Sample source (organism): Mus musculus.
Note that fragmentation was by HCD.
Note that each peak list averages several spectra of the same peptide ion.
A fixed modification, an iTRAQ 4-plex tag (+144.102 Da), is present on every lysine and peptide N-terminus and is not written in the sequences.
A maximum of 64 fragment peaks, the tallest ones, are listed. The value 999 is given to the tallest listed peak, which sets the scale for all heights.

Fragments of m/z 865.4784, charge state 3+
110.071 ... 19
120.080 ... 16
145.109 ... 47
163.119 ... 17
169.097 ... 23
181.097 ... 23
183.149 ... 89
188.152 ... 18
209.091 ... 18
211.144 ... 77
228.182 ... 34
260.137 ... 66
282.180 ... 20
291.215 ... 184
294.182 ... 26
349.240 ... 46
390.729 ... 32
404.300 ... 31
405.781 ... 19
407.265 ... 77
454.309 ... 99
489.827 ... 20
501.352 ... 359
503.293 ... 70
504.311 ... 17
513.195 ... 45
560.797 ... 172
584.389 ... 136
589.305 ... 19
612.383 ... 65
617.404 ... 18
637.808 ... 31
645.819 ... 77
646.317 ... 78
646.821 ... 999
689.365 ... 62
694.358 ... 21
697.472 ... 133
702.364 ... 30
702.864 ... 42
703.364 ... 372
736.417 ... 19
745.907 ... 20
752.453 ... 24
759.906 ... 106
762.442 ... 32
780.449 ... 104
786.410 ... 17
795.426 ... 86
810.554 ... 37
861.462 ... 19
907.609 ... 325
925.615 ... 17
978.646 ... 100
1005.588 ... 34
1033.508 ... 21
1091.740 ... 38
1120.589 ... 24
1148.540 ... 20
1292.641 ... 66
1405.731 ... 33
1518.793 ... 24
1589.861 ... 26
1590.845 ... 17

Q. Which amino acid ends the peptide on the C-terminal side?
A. Lysine [K].

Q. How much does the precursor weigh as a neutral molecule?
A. Multiplying (m/z − 1.00728) by 3 gives a neutral mass of 2593.413 Da.

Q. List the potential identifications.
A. DFTKPQDGDIIAPLIT[Phospho]PLK
Probability: 99%

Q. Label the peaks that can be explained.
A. 291.215 y1, 404.300 y2, 501.352 y3, 260.137 b1, 780.449 b4, 390.729 b4^2, 1120.589 b7, 560.797 b7^2, 589.305 b8^2, 1292.641 b9, 646.821 b9^2, 1405.731 b10, 703.364 b10^2, 1518.793 b11, 759.906 b11^2, 1589.861 b12, 584.389 y4-98, 697.472 y5-98, 349.240 y5-98^2, 810.554 y6-98, 405.781 y6-98^2, 907.609 y7-98, 454.309 y7-98^2, 978.646 y8-98, 489.827 y8-98^2, 1091.740 y9-98, 762.442 b4-18, 694.358 b10-18^2, 752.453 a4, 169.097 internal-AP, 183.149 internal-PL-28, 211.144 internal-PL, 282.180 internal-IAP, 513.195 internal-PQDGD, 120.080 imm F, 145.109 whole tag, 1590.845 b12+i

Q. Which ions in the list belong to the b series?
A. b1, b4, b7, b8, b9, b10, b11 and b12.

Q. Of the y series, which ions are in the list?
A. y1, y2 and y3.

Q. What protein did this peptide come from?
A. Deoxynucleoside triphosphate triphosphohydrolase SAMHD1 (Samhd1, Q60710), residues 619 to 637.

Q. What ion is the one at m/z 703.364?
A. m/z 703.364 represents b10^2, namely the first 10 residues (DFTKPQDGDI), charge 2+.